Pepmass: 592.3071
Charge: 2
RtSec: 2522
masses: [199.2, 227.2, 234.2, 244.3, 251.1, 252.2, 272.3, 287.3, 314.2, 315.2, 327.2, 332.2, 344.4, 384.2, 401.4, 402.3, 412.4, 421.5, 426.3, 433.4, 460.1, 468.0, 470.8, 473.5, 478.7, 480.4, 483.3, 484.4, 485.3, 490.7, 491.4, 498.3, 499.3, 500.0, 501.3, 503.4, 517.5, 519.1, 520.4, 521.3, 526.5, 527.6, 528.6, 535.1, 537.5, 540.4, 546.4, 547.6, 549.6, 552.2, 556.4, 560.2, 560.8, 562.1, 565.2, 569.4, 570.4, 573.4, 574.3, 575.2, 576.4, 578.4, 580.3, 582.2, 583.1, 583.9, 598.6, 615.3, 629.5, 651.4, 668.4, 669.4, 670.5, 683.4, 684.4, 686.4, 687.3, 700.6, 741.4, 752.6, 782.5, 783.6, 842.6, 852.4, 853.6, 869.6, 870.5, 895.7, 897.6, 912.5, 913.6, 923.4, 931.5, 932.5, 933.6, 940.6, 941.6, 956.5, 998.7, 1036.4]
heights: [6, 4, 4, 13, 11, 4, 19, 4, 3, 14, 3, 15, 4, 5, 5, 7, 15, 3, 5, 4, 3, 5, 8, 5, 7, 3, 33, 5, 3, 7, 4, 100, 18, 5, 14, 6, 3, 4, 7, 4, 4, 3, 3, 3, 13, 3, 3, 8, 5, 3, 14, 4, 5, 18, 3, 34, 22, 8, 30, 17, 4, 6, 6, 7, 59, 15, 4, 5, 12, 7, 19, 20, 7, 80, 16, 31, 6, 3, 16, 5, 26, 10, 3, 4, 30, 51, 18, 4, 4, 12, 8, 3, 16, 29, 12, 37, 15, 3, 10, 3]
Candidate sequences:
1) SGVASVNAPEPR, probability 99%
Mods: none; Formula: C49H82N16O18; Share of listed intensity explained: 56%; Bond coverage: 8 of 11; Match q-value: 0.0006; Taxon: Myxococcus xanthus; Observed mass: 1182.600 Da; Peptide ends: one end was not made by the enzyme
Interpreted peaks: b3 at 244.3; y2 at 272.3; a4 at 287.3; b4 at 315.2; y3 at 401.4; b5 at 402.3; y9^2 at 470.8; y4-18 at 480.4; b6-18 at 483.3; b6-18 iso1 at 484.4; y4 at 498.3; y4 iso1 at 499.3; b6 at 501.3; y5 at 569.4; precursor-18^2 at 583.1; b7 at 615.3; b8-18 at 668.4; b8-17 at 669.4; b8-17 iso1 at 670.5; y6 at 683.4; y6 iso1 at 684.4; b8 at 686.4; b8 iso1 at 687.3; y7 at 782.5; y8 at 869.6; y8 iso1 at 870.5; b10 at 912.5; b10 iso1 at 913.6; y9 at 940.6; y9 iso1 at 941.6

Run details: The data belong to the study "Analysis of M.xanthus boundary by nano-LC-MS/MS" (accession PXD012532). The sample derives from Myxococcus xanthus DK 1622. Sample details: strain: DK1622; material: colony cells from interaction zone; medium: CTT agar (1.5%); pairing: wild type with wild type (non-boundary); genotype: wild type. Cleaved with trypsin. Spectra were acquired by CID fragmentation; the instrument was LTQ Orbitrap Velos. Fragments were measured at unit resolution, so match them within 0.5 m/z.